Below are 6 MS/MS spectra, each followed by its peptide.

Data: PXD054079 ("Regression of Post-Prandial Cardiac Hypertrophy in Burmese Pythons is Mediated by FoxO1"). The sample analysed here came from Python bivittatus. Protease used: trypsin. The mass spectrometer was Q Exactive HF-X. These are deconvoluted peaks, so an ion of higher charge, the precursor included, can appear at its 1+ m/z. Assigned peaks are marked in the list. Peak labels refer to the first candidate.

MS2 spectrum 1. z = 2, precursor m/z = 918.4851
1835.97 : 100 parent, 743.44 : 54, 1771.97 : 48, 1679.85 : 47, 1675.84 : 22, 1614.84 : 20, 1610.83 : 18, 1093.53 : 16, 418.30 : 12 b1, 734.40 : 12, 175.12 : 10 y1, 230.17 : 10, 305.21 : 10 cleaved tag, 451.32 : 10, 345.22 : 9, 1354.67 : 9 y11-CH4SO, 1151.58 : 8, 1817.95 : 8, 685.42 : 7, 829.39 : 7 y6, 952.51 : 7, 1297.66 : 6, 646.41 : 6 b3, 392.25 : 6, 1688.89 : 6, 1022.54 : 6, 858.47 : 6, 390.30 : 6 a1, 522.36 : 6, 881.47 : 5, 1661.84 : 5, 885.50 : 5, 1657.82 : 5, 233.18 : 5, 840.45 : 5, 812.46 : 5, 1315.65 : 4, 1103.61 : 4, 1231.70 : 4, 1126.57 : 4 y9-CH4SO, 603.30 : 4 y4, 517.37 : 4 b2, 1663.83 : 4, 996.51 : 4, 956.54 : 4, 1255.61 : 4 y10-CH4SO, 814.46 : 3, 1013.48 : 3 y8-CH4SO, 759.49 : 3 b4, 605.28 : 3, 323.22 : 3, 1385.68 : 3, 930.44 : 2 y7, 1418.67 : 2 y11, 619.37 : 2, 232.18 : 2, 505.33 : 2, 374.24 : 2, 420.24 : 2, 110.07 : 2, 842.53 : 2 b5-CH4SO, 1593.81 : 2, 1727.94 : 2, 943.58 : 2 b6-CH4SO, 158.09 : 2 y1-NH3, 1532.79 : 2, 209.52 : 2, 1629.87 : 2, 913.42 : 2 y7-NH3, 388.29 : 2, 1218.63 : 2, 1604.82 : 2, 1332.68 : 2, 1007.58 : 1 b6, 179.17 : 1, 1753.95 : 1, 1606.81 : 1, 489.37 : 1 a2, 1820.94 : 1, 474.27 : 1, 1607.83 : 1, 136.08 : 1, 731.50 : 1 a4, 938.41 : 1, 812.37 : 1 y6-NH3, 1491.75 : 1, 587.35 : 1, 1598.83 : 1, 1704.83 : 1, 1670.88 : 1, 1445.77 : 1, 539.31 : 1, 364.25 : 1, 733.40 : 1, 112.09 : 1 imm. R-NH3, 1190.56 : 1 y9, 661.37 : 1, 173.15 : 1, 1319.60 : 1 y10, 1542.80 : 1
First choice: (+304.21)-IVELM(+15.99)TPENQWR
Chance of being right: 0.90
Precursor mass error: -0.9 ppm; Observed mass: 1834.956 Da; Order not shown by the fragments: P7-E8, N9-W11

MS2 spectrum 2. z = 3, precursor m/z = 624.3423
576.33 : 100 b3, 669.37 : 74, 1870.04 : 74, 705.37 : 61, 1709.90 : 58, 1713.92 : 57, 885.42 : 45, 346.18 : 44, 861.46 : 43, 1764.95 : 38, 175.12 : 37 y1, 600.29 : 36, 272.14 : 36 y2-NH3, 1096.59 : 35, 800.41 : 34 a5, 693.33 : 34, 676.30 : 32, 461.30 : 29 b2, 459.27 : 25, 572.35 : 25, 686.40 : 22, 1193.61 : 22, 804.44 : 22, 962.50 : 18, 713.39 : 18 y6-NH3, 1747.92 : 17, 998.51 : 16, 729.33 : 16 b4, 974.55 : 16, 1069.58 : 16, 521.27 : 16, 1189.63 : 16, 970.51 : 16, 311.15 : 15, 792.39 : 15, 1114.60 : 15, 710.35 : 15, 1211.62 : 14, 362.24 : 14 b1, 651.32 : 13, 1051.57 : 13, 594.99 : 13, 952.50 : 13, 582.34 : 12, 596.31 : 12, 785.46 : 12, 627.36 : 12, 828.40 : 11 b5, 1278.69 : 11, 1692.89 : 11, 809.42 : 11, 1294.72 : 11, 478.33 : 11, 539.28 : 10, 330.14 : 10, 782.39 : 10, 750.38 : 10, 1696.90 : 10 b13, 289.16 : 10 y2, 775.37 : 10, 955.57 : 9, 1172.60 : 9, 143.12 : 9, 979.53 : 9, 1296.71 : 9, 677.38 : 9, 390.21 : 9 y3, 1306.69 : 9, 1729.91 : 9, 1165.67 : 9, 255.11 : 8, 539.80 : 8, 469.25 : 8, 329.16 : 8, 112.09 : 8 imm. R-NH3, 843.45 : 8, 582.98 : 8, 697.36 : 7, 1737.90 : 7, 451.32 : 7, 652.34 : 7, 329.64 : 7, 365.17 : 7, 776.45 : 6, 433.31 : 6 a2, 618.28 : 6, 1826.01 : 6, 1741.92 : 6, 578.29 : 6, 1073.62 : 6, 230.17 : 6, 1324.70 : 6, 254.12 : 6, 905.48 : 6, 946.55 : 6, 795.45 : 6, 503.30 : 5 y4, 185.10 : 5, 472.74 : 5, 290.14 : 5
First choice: (+304.21)-GVDEVTIVNLLTNR, carrying an aluminium ion in place of three protons (+23.958 Da) at an undetermined site
Chance of being right: 0.90
Observed mass: 1870.005 Da

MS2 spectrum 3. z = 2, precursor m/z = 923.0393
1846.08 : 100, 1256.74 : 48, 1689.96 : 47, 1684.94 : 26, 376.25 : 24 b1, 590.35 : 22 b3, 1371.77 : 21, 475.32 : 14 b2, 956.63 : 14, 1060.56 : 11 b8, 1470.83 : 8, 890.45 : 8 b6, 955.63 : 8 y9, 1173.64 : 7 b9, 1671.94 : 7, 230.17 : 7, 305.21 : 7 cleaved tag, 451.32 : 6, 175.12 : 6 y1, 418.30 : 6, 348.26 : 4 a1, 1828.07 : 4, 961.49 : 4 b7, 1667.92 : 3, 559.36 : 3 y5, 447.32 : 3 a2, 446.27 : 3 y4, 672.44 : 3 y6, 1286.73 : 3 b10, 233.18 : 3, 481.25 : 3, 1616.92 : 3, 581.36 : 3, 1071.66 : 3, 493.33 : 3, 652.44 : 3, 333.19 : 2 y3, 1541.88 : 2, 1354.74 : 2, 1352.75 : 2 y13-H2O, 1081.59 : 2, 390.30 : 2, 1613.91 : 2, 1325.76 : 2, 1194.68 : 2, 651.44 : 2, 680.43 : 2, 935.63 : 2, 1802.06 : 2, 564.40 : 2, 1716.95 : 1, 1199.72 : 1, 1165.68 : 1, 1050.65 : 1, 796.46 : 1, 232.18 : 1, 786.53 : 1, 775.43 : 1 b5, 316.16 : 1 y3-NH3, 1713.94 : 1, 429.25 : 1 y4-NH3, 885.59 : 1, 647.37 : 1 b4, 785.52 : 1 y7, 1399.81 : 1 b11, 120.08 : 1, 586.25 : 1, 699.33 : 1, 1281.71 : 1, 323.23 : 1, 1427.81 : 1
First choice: (+304.21)-AVN(+0.98)GQDAVIIILGTR
Chance of being right: 0.99
Precursor mass error: -2.8 ppm; Observed mass: 1844.064 Da; Order not shown by the fragments: G13-T14

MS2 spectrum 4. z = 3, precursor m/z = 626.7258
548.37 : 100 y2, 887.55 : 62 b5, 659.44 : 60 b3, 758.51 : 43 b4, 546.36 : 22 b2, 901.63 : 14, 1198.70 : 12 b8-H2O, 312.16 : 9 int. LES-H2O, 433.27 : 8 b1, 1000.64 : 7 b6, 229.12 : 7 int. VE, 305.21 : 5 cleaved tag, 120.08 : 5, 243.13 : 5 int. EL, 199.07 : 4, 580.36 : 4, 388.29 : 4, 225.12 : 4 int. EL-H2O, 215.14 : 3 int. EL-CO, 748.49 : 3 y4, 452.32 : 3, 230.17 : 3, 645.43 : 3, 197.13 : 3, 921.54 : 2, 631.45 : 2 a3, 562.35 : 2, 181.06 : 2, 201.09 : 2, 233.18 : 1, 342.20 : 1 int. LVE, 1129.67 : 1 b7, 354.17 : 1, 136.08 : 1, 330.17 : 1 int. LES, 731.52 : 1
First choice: (+304.21)-QLLVELESLPK(+304.21) at M+1
Chance of being right: 0.99
Observed mass: 1877.156 Da (M+1 peak); Order not shown by the fragments: S8-L9, P10-K11

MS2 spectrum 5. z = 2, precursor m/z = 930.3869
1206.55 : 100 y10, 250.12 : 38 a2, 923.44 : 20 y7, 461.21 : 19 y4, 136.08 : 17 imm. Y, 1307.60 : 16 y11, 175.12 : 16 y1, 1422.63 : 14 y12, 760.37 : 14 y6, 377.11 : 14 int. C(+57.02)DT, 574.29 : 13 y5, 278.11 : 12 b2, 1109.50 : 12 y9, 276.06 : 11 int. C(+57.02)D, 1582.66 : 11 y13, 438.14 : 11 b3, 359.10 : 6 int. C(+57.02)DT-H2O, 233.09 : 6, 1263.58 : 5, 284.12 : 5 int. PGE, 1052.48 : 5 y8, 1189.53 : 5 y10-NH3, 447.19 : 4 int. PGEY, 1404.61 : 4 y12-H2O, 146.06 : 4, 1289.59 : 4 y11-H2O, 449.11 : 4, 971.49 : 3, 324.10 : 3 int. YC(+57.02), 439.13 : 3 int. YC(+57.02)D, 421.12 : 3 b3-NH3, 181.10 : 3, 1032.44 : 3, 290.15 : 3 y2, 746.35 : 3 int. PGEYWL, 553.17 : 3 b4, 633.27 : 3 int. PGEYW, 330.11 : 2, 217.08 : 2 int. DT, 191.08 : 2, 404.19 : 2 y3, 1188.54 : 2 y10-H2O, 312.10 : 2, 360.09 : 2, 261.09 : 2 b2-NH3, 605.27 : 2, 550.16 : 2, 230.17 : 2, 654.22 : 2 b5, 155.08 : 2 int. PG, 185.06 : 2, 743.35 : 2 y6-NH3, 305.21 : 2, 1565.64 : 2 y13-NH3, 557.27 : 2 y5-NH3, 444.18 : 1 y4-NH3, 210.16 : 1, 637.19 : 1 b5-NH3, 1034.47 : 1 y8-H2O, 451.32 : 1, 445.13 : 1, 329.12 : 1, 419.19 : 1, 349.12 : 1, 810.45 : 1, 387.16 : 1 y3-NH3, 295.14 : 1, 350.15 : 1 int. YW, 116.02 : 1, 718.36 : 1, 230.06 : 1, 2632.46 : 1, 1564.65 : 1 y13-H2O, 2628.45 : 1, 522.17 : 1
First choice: NYC(+57.02)DTPGEYWLGNDR
Chance of being right: 0.99
Precursor mass error: +0.6 ppm; Observed mass: 1858.759 Da; Order not shown by the fragments: N1-Y2

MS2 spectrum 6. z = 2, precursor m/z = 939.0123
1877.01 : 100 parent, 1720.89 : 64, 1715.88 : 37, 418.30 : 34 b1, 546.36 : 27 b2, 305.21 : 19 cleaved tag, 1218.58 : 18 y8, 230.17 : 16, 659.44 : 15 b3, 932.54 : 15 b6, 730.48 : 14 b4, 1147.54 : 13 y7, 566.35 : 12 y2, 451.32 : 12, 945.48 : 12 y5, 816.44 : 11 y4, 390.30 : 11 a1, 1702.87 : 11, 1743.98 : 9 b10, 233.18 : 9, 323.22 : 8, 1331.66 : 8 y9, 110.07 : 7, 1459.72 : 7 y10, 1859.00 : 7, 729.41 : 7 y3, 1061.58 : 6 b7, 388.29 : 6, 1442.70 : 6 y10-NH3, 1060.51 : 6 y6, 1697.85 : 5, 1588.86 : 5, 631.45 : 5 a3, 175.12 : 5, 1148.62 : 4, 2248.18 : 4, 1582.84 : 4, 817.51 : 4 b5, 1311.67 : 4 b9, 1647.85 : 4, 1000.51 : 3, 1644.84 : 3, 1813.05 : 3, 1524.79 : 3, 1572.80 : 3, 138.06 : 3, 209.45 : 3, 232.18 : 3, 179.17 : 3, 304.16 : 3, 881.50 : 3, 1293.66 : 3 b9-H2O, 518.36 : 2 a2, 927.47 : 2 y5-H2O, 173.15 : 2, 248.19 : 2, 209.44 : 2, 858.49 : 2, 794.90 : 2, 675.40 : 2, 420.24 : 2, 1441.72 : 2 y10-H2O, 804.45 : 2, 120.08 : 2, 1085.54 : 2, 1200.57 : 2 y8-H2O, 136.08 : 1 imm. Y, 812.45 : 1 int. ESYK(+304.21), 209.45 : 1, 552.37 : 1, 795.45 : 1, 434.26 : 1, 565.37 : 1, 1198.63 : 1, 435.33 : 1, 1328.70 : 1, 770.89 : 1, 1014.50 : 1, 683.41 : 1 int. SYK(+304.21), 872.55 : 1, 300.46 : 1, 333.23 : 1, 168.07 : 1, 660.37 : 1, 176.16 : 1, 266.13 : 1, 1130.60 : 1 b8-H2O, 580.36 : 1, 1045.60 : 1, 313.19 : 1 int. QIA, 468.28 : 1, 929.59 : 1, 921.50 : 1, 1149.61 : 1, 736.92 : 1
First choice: (+304.21)-LQIASDESYK(+304.21)D
Chance of being right: 0.99
Precursor mass error: +1.4 ppm; Observed mass: 1876.010 Da; Order not shown by the fragments: none